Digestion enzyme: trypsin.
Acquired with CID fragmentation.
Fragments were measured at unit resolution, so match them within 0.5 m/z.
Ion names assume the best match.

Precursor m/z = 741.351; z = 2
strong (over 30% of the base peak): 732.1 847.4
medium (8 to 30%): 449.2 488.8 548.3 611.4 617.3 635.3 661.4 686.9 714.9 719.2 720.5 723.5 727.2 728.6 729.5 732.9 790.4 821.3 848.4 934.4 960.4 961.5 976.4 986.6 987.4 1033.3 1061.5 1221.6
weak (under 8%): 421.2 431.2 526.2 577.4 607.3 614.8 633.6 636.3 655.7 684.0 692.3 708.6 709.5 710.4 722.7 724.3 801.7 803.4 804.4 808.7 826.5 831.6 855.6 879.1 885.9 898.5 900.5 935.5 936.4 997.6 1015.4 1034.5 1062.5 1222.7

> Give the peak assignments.
449.2 (y5), 548.3 (y6), 661.4 (y7), 790.4 (y8), 847.4 (y9), 960.4 (y10), 1061.5 (y11), 1221.6 (y12), 611.4 (y12²⁺), 421.2 (b3), 635.3 (b5), 692.3 (b6), 821.3 (b7), 934.4 (b8), 1033.3 (b9), 431.2 (y5-H2O), 617.3 (b5-H2O), 803.4 (b7-H2O), 1015.4 (b9-H2O), 607.3 (a5), 732.1 (parent-H2O²⁺), 636.3 (b5 iso1), 848.4 (y9 iso1), 935.5 (b8 iso1), 961.5 (y10 iso1), 1034.5 (b9 iso1), 1062.5 (y11 iso1), 1222.7 (y12 iso1)

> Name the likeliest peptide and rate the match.
MEC(+57.02)TLGEIVSAGSK
How sure: near certain

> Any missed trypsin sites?
Missed cleavages: none.